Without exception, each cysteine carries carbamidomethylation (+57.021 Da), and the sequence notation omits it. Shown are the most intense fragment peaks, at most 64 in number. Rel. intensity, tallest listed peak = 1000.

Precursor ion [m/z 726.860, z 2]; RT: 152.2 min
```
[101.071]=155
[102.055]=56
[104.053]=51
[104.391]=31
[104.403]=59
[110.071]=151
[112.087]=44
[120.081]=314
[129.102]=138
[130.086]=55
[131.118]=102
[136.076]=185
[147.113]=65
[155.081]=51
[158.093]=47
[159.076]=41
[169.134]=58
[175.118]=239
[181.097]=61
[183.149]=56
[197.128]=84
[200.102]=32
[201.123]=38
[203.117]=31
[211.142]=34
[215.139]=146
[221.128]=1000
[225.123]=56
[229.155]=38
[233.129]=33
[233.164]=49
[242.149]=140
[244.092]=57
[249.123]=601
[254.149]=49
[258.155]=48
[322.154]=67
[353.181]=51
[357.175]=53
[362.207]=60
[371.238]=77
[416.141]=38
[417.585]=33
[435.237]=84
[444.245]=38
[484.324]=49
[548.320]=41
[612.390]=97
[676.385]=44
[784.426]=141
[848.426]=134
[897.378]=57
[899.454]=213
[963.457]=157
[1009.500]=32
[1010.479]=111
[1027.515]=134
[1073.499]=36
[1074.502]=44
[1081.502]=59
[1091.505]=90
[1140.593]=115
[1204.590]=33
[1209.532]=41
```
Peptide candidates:
  TFLQDGDQIIM[+15.9949]R (99%)
Chemical formula: C62H101N17O21S; Intensity explained: 66%; Cleavages seen: 9 of 11; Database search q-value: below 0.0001; From protein: fumarylacetoacetase (fahA, A0ABR4RMW5); Location: 402-413; Protein's organism: Bordetella bronchiseptica; Precursor neutral mass: 1451.705 Da; Order not fixed by the main ion series: T1-F2, G6-D7
Marked peaks: 101.071 is imm Q | 104.053 is imm M | 112.087 is imm R-NH3 | 120.081 is imm F | 158.093 is y1-NH3 | 175.118 is y1 | 221.128 is a2 | 242.149 is LQ internal | 244.092 is QD internal | 249.123 is b2 | 258.155 is y2-CH4SO | 322.154 is y2 | 357.175 is LQD internal | 362.207 is b3 | 371.238 is y3-CH4SO | 416.141 is QDGD internal | 435.237 is y3 | 484.324 is y4-CH4SO | 548.320 is y4 | 676.385 is y5 | 784.426 is y7-CH4SO | 848.426 is y7 | 899.454 is y8-CH4SO | 963.457 is y8 | 1027.515 is y9-CH4SO | 1073.499 is y9-H2O | 1074.502 is y9-H2O isotope | 1091.505 is y9 | 1140.593 is y10-CH4SO | 1204.590 is y10

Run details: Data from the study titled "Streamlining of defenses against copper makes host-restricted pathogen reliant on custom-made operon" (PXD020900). Sample species: Bordetella bronchiseptica. The sample: material: cells; medium: Stainer-Scholte medium. Digestion of the proteins employed trypsin. Instrument used: Q Exactive.